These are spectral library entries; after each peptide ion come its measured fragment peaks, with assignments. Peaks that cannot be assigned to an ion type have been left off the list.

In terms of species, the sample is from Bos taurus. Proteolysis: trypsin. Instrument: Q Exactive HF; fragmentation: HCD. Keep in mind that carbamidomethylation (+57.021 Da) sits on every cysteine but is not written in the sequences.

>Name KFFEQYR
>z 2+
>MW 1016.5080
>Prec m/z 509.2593
│ m/z │ intensidade [%] │ atribuição │
│ 742.3472 │ 100 │ y_5 │
│ 175.1187 │ 86 │ y_1 │
│ 120.0806 │ 68 │ imm. F │
│ 136.0757 │ 62 │ imm. Y │
│ 889.4221 │ 53 │ y_6 │
│ 534.2656 │ 37 │ b_4-H2O │
│ 595.2822 │ 35 │ y_4 │
│ 466.2427 │ 31 │ y_3 │
│ 158.0917 │ 24 │ y_1-NH3 │
Probability correct: 99%

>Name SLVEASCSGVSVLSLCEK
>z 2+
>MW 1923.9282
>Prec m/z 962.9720
│ m/z │ intensidade [%] │ atribuição │
│ 201.1232 │ 100 │ b_2 │
│ 935.4857 │ 67 │ y_8 │
│ 636.2996 │ 62 │ y_5 │
│ 1425.6676 │ 57 │ y_13 │
│ 173.1283 │ 56 │ a_2 │
│ 749.3837 │ 51 │ y_6 │
│ 436.1855 │ 46 │ y_3 │
│ 1091.5695 │ 39 │ y_10 │
│ 1178.6101 │ 37 │ y_11 │
│ 300.1896 │ 35 │ b_3 │
│ 1338.6321 │ 35 │ y_12 │
│ 1496.7004 │ 34 │ y_14 │
│ 229.1180 │ 31 │ internal VE │
│ 129.1023 │ 28 │ y_1-H2O │
│ 549.2678 │ 27 │ y_4 │
│ 429.2356 │ 23 │ b_4 │
│ 1625.7529 │ 22 │ y_15 │
│ 848.4519 │ 21 │ y_7 │
│ 147.1132 │ 21 │ y_1 │
│ 300.1530 │ 16 │ internal VEA │
│ 500.2703 │ 13 │ b_5 │
│ 1034.5507 │ 12 │ y_9 │
│ 276.1537 │ 10 │ y_2 │
│ 972.4487 │ 10 │ b_10-H2O │
│ 258.1445 │ 9 │ y_2-H2O │
│ 482.2629 │ 8 │ b_5-H2O │
Probability correct: 99%

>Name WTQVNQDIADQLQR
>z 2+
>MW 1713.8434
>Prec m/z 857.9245
│ m/z │ intensidade [%] │ atribuição │
│ 1200.5981 │ 100 │ y_10 │
│ 730.3798 │ 54 │ y_6 │
│ 958.4921 │ 51 │ y_8 │
│ 1299.6635 │ 50 │ y_11 │
│ 159.0915 │ 41 │ imm. W │
│ 843.4690 │ 37 │ y_7 │
│ 175.1189 │ 37 │ y_1 │
│ 1086.5497 │ 34 │ y_9 │
│ 544.3219 │ 33 │ y_4 │
│ 659.3403 │ 21 │ y_5 │
│ 398.1817 │ 19 │ b_3-H2O │
│ 416.1873 │ 19 │ b_3 │
│ 1183.5652 │ 16 │ y_10-NH3 │
│ 705.3566 │ 15 │ y_12-H2O^2 │
│ 303.1735 │ 12 │ y_2 │
│ 848.9066 │ 12 │ p-H2O^2 │
│ 260.1393 │ 12 │ a_2 │
│ 399.1684 │ 12 │ b_3-NH3 │
│ 1528.7565 │ 12 │ y_13 │
│ 1410.6927 │ 10 │ y_12-NH3 │
│ 200.1385 │ 10 │ internal QV-CO │
│ 1069.5402 │ 9 │ y_9-NH3 │
│ 288.1327 │ 9 │ b_2 │
│ 416.2560 │ 9 │ y_3 │
│ 228.1347 │ 8 │ internal QV │
│ 515.2522 │ 8 │ b_4 │
│ 941.4648 │ 8 │ y_8-NH3 │
│ 243.1087 │ 7 │ internal NQ │
│ 270.1224 │ 6 │ b_2-H2O │
│ 487.2655 │ 6 │ a_4 │
│ 329.1827 │ 6 │ internal TQV │
Probability correct: 99%